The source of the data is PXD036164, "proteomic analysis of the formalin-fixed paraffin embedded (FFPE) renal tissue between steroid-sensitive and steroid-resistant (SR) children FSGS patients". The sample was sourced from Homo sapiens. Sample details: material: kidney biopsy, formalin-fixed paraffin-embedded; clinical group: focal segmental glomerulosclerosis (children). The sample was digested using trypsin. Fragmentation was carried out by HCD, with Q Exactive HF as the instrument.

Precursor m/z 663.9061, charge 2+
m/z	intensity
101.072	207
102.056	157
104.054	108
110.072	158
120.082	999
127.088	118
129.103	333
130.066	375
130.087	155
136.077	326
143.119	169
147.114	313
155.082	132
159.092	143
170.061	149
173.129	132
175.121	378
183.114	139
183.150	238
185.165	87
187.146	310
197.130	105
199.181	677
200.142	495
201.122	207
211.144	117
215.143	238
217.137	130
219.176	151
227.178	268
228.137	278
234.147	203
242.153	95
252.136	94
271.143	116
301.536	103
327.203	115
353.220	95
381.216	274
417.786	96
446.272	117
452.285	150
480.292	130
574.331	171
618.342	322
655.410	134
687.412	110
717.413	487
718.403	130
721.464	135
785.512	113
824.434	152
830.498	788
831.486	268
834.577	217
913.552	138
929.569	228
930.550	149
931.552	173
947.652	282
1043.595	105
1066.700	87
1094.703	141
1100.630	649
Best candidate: LLGNVLVC[Carbamidomethyl]VLAR
Conf.: confident
Modified residues: carbamidomethylation on C8
Error: +9.3 ppm
Explained intensity: 32%
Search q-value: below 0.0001
Residues the ladder does not order: C8-A11
Labelled peaks: 830.498 [y7]; 199.181 [a2]; 1100.630 [y10]; 717.413 [y6]; 175.121 [y1]; 618.342 [y5]; 381.216 [b4-NH3]; 227.178 [b2]; 929.569 [y8]; 480.292 [b5-NH3]; 271.143 [internal GNV]; 327.203 [internal NVL]; 1043.595 [y9]